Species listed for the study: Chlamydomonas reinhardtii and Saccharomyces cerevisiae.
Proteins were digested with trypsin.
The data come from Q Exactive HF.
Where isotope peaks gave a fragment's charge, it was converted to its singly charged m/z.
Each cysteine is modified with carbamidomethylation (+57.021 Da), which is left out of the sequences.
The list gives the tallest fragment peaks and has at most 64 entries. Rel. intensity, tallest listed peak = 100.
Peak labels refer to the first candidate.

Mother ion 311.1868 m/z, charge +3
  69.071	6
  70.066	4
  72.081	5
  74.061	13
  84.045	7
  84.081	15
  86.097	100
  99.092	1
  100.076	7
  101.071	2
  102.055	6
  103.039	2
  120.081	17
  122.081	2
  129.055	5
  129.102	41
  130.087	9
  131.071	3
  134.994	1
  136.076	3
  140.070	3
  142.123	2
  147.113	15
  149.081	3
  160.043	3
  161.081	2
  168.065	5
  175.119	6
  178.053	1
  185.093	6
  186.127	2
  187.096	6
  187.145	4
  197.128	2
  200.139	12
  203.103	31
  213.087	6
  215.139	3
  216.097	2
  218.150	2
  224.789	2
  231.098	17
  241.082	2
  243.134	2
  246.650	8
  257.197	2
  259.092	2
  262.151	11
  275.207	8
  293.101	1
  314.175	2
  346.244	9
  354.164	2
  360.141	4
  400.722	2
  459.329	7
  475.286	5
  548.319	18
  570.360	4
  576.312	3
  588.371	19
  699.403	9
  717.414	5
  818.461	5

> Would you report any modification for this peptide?
Negative.

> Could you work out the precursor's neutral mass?
930.539 Da; that is (m/z − 1.00728) times 3.

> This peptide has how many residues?
Its length is 8 residues.

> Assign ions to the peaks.
y1 147.113; y1 2+ 74.061; y2 275.207; y3 346.244; y4 459.329; y5 588.371; y6 717.414; y7 818.461; b2 215.139; y1-H2O 129.102; y1-NH3 130.087; y2-H2O 257.197; y5-H2O 570.360; y6-H2O 699.403; b2-H2O 197.128; a2 187.145; internal AK 200.139; internal TE-CO 203.103; internal TE-H2O 213.087; internal TE 231.098; internal EE-H2O 241.082; internal EL 243.134; internal EE 259.092; internal TEE 360.141; imm(E-H2O) 84.045; imm(K-NH3) 84.081; imm(L/I) 86.097; imm(E) 102.055

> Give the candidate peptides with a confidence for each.
ITEELAKK (99%)

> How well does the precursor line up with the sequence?
0.0 ppm, based on a calculated m/z of 311.1868.

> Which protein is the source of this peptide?
Clathrin heavy chain (CHC1, P22137, Saccharomyces cerevisiae), residues 1619 to 1626.

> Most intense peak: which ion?
The signal at m/z 86.097 is annotated imm(L/I): the immonium ion of leucine or isoleucine.